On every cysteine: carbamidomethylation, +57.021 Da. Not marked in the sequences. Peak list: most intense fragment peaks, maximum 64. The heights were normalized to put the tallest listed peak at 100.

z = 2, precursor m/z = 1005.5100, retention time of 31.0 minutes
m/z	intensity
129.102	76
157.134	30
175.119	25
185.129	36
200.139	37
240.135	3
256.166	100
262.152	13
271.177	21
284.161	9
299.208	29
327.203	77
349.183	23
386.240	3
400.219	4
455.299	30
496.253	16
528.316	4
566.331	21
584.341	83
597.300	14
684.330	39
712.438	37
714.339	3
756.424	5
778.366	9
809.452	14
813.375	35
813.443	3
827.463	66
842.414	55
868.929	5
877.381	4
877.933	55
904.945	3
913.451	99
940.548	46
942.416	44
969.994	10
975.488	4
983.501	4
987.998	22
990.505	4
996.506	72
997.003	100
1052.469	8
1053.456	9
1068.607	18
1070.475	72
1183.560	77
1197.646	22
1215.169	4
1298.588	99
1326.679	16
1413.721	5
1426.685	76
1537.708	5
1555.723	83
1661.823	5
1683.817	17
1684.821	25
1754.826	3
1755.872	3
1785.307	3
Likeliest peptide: AIAAKEKDIQEESTFSSR
Probability correct: 99%
Mods: none
Calculated mass: 2009.0065 Da
Precursor mass error: -0.5 ppm
Source protein: Leucine-rich PPR motif-containing protein, mitochondrial (LRPPRC, P42704)
Species: Homo sapiens
Identified fragments:
256.166 → b(3)
997.003 → parent-NH3^2
913.451 → y(16)^2
1298.588 → y(11)
1555.723 → y(13)
584.341 → b(6)
1183.560 → y(10)
327.203 → b(4)
1426.685 → y(12)
996.506 → parent-H2O^2
1070.475 → y(9)
827.463 → b(8)
842.414 → y(14)^2
877.933 → y(15)^2
940.548 → b(9)
942.416 → y(8)
684.330 → y(6)
712.438 → b(7)
200.139 → internal-AK
185.129 → b(2)
813.375 → y(7)
455.299 → b(5)
157.134 → a(2)
299.208 → a(4)
1684.821 → y(14) iso1
175.119 → y(1)
349.183 → y(3)
1197.646 → b(11)
271.177 → internal-AAK
566.331 → b(6)-H2O
1068.607 → b(10)
1683.817 → y(14)
496.253 → y(4)
597.300 → y(5)
809.452 → b(8)-H2O
262.152 → y(2)
969.994 → y(17)^2
1053.456 → y(9)-NH3
778.366 → y(13)^2
1052.469 → y(9)-H2O
1537.708 → y(13)-H2O
868.929 → y(15)-H2O^2
1413.721 → b(13)
400.219 → internal-AAKE
904.945 → y(16)-NH3^2
386.240 → internal-KEK

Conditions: Taxonomy: Homo sapiens. Sample conditions: strain: K562; material: nuclear fraction; extract: total protein; method: nanoLC-MS/MS Q Exactive Plus, data-dependent. Frag. method: HCD.